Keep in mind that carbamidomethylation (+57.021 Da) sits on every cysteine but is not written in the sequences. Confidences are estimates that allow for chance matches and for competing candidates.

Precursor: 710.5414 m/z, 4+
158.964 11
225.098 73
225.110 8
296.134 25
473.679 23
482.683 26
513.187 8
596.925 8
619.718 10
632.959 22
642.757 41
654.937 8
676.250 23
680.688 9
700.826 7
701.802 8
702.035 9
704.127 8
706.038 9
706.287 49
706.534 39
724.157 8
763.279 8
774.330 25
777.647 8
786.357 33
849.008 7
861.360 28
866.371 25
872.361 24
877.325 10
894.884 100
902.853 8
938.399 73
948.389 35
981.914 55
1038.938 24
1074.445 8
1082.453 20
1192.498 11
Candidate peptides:
1. SHACGYSNSSGCGRPQNASSSCQSHR (99%)
Formula: C107H167N43O43S3; Calculated mass: 2838.1365 Da; Intensity explained: 81%; Backbone bonds with an ion: 14 of 25; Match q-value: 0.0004; Organism: Homo sapiens; Order not fixed by the main ion series: S1-H2, G13-A18, S21-R26
Identified fragments:
* 774.330 = y6
* 861.360 = y7
* 948.389 = y8
* 786.357 = y14^2
* 866.371 = y15^2
* 894.884 = y16^2
* 596.925 = y16^3
* 938.399 = y17^2
* 981.914 = y18^2
* 1038.938 = y19^2
* 1082.453 = y20^2
* 1192.498 = y22^2
* 872.361 = y24^3
* 225.098 = b2
* 296.134 = b3
* 513.187 = b5
* 676.250 = b6
* 763.279 = b7
* 877.325 = b8
* 482.683 = b9^2
* 473.679 = b9-18^2
* 706.038 = prec-18^4
* 706.287 = prec-17^4
* 706.534 = prec-17^4 iso1

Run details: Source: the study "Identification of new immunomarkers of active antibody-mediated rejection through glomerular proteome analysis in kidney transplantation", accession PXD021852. Species: Homo sapiens. Recorded for this sample: material: laser-microdissected glomeruli from FFPE kidney allograft biopsy. Cleavage enzyme: trypsin. Instrument of acquisition: Orbitrap Fusion Lumos.